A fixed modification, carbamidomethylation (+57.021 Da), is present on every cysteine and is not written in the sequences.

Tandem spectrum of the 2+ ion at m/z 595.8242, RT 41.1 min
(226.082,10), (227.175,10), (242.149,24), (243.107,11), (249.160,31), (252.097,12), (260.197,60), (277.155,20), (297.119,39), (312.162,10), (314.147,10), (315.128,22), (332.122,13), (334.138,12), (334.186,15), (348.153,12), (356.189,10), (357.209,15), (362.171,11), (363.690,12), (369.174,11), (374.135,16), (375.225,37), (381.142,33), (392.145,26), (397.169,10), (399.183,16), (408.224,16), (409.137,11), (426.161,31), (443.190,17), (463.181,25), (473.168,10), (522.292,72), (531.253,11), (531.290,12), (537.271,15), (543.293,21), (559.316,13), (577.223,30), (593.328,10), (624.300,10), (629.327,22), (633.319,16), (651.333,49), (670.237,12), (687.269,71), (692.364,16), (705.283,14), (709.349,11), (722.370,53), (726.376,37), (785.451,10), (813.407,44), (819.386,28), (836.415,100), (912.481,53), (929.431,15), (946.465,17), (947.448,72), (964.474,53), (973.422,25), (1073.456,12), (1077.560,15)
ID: LLQNAEFDIK
Posterior probability: 99%
Formula: C54H87N13O17; Error: -0.4 ppm; Share of listed intensity explained: 48%; Cleavages seen: 8 of 9; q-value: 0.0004; Precursor neutral mass: 1189.634 Da; Termini: one end was not made by the enzyme; Order not shown by the fragments: I9-K10
Peak labels: 260.197 = y2 +IK, 375.225 = y3 +D, 522.292 = y4 +F, 651.333 = y5 +E, 722.370 = y6 +A, 836.415 = y7 +N, 964.474 = y8 +Q, 1077.560 = y9 +L, 227.175 = b2 +LL, 633.319 = y5-H2O, 819.386 = y7-NH3, 946.465 = y8-H2O, 947.448 = y8-NH3, 297.119 = internal NAE-H2O, 314.147 = internal QNA, 315.128 = internal NAE, 348.153 = internal AEF, 374.135 = internal EFD-H2O, 392.145 = internal EFD, 443.190 = internal QNAE, 463.181 = internal AEFD

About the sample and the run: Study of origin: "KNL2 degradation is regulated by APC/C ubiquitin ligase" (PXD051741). The analysed material came from Arabidopsis thaliana. Sample details: extract: IgG bead affinity purification, in-gel tryptic digest. Enzyme used for proteolysis: trypsin. Instrument used: maXis.